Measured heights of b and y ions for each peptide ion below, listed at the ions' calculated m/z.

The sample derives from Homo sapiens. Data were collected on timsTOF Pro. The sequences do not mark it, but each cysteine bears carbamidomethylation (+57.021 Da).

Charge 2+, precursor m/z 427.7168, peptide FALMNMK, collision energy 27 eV
m/z=278.153 rel_int=53 ann=y2
m/z=392.196 rel_int=46 ann=y3
m/z=523.237 rel_int=83 ann=y4
m/z=636.321 rel_int=100 ann=y5
m/z=707.358 rel_int=31 ann=y6

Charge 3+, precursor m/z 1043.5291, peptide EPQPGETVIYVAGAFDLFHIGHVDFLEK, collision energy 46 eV
m/z=355.161 rel_int=62 ann=b3
m/z=536.308 rel_int=67 ann=y4
m/z=638.278 rel_int=45 ann=b6
m/z=651.335 rel_int=45 ann=y5
m/z=671.351 rel_int=85 ann=y11^2
m/z=739.326 rel_int=100 ann=b7
m/z=750.403 rel_int=47 ann=y6
m/z=858.941 rel_int=81 ann=y14^2
m/z=887.462 rel_int=51 ann=y7
m/z=922.970 rel_int=27 ann=y16^2
m/z=944.484 rel_int=39 ann=y8
m/z=951.478 rel_int=56 ann=b9
m/z=1036.510 rel_int=76 ann=b19^2
m/z=1089.555 rel_int=83 ann=y19^2
m/z=1114.542 rel_int=7 ann=b10
m/z=1146.097 rel_int=54 ann=y20^2
m/z=1194.627 rel_int=68 ann=y10
m/z=1195.631 rel_int=31 ann=y21^2
m/z=1246.155 rel_int=60 ann=y22^2
m/z=1284.647 rel_int=44 ann=b12
m/z=1310.676 rel_int=69 ann=y23^2
m/z=1339.187 rel_int=53 ann=y24^2
m/z=1387.713 rel_int=38 ann=y25^2

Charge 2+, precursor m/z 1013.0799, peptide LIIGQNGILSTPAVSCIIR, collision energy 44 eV
m/z=227.175 rel_int=44 ann=b2
m/z=397.281 rel_int=50 ann=b4
m/z=525.340 rel_int=53 ann=b5
m/z=639.382 rel_int=61 ann=b6
m/z=648.350 rel_int=38 ann=y5
m/z=696.404 rel_int=36 ann=b7
m/z=747.418 rel_int=30 ann=y6
m/z=809.488 rel_int=12 ann=b8
m/z=818.455 rel_int=45 ann=y7
m/z=915.508 rel_int=100 ann=y8
m/z=922.572 rel_int=48 ann=b9
m/z=1016.556 rel_int=47 ann=y9
m/z=1103.588 rel_int=48 ann=y10
m/z=1110.652 rel_int=71 ann=b11
m/z=1216.672 rel_int=42 ann=y11
m/z=1377.810 rel_int=13 ann=b14
m/z=1464.842 rel_int=7 ann=b15
m/z=1500.820 rel_int=6 ann=y14

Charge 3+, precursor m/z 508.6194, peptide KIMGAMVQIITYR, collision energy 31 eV
m/z=439.230 rel_int=87 ann=y3
m/z=501.285 rel_int=35 ann=b5
m/z=552.314 rel_int=50 ann=y4
m/z=632.326 rel_int=100 ann=b6
m/z=665.398 rel_int=27 ann=y5
m/z=731.394 rel_int=31 ann=b7
m/z=793.457 rel_int=48 ann=y6
m/z=859.453 rel_int=36 ann=b8
m/z=892.525 rel_int=26 ann=y7
m/z=972.537 rel_int=5 ann=b9

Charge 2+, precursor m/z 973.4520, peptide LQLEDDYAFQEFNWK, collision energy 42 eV
m/z=242.150 rel_int=56 ann=b2
m/z=355.234 rel_int=100 ann=b3
m/z=447.235 rel_int=78 ann=y3
m/z=594.303 rel_int=75 ann=y4
m/z=714.330 rel_int=24 ann=b6
m/z=723.346 rel_int=38 ann=y5
m/z=851.405 rel_int=46 ann=y6
m/z=948.431 rel_int=17 ann=b8
m/z=998.473 rel_int=42 ann=y7
m/z=1223.558 rel_int=8 ann=b10
m/z=1347.600 rel_int=50 ann=y10
m/z=1462.627 rel_int=42 ann=y11
m/z=1591.670 rel_int=50 ann=y12

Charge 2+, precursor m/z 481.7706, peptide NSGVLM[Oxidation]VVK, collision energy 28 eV
m/z=246.181 rel_int=85 ann=y2
m/z=358.172 rel_int=65 ann=b4
m/z=605.369 rel_int=76 ann=y5
m/z=704.438 rel_int=100 ann=y6
m/z=761.459 rel_int=72 ann=y7
m/z=848.491 rel_int=19 ann=y8

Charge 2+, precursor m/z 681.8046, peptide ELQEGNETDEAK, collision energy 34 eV
m/z=218.150 rel_int=25 ann=y2
m/z=500.235 rel_int=21 ann=b4
m/z=563.267 rel_int=27 ann=y5
m/z=692.310 rel_int=28 ann=y6
m/z=806.353 rel_int=45 ann=y7
m/z=863.374 rel_int=100 ann=y8
m/z=992.417 rel_int=73 ann=y9
m/z=1016.417 rel_int=41 ann=b9
m/z=1120.475 rel_int=30 ann=y10

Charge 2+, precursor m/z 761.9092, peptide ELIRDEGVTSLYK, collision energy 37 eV
m/z=310.176 rel_int=50 ann=y2
m/z=356.218 rel_int=58 ann=b3
m/z=423.260 rel_int=100 ann=y3
m/z=510.292 rel_int=62 ann=y4
m/z=512.319 rel_int=50 ann=b4
m/z=611.340 rel_int=52 ann=y5
m/z=627.346 rel_int=16 ann=b5
m/z=710.408 rel_int=32 ann=y6
m/z=756.389 rel_int=20 ann=b6
m/z=767.430 rel_int=42 ann=y7
m/z=813.410 rel_int=49 ann=b7
m/z=912.479 rel_int=43 ann=b8
m/z=1011.499 rel_int=30 ann=y9
m/z=1013.526 rel_int=53 ann=b9
m/z=1100.558 rel_int=6 ann=b10
m/z=1167.600 rel_int=34 ann=y10
m/z=1213.642 rel_int=35 ann=b11

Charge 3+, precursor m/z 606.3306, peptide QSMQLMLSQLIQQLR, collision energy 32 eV
m/z=329.206 rel_int=75 ann=y5^2
m/z=347.138 rel_int=45 ann=b3
m/z=544.320 rel_int=84 ann=y4
m/z=588.281 rel_int=36 ann=b5
m/z=657.404 rel_int=100 ann=y5
m/z=719.321 rel_int=41 ann=b6
m/z=770.488 rel_int=75 ann=y6
m/z=832.406 rel_int=35 ann=b7
m/z=898.547 rel_int=35 ann=y7
m/z=985.579 rel_int=58 ann=y8

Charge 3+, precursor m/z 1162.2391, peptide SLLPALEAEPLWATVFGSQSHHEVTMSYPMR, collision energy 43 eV
m/z=314.207 rel_int=77 ann=b3
m/z=482.297 rel_int=84 ann=b5
m/z=595.381 rel_int=44 ann=b6
m/z=724.424 rel_int=94 ann=b7
m/z=795.461 rel_int=78 ann=b8
m/z=885.396 rel_int=50 ann=y7
m/z=924.504 rel_int=53 ann=b9
m/z=984.464 rel_int=42 ann=y8
m/z=1251.127 rel_int=61 ann=b23^2
m/z=1281.107 rel_int=89 ann=y22^2
m/z=1381.147 rel_int=70 ann=y24^2
m/z=1445.668 rel_int=100 ann=y25^2
m/z=1586.255 rel_int=50 ann=y28^2

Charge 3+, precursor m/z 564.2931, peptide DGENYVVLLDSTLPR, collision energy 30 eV
m/z=385.256 rel_int=100 ann=y3
m/z=486.303 rel_int=54 ann=y4
m/z=573.336 rel_int=42 ann=y5
m/z=579.205 rel_int=50 ann=b5
m/z=688.362 rel_int=35 ann=y6
m/z=777.341 rel_int=48 ann=b7
m/z=801.446 rel_int=50 ann=y7
m/z=914.531 rel_int=9 ann=y8

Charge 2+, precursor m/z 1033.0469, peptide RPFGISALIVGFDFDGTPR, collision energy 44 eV
m/z=254.161 rel_int=62 ann=b2
m/z=571.335 rel_int=84 ann=b5
m/z=658.367 rel_int=49 ann=b6
m/z=692.336 rel_int=33 ann=y6
m/z=954.432 rel_int=100 ann=y8

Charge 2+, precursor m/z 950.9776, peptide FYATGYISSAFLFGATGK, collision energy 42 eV
m/z=376.219 rel_int=50 ann=y4
m/z=382.176 rel_int=78 ann=b3
m/z=433.241 rel_int=27 ann=y5
m/z=483.224 rel_int=26 ann=b4
m/z=580.309 rel_int=28 ann=y6
m/z=693.393 rel_int=100 ann=y7
m/z=840.461 rel_int=48 ann=y8
m/z=903.425 rel_int=31 ann=b8
m/z=998.531 rel_int=34 ann=y10
m/z=1085.563 rel_int=45 ann=y11
m/z=1198.647 rel_int=44 ann=y12
m/z=1208.562 rel_int=23 ann=b11
m/z=1519.779 rel_int=11 ann=y15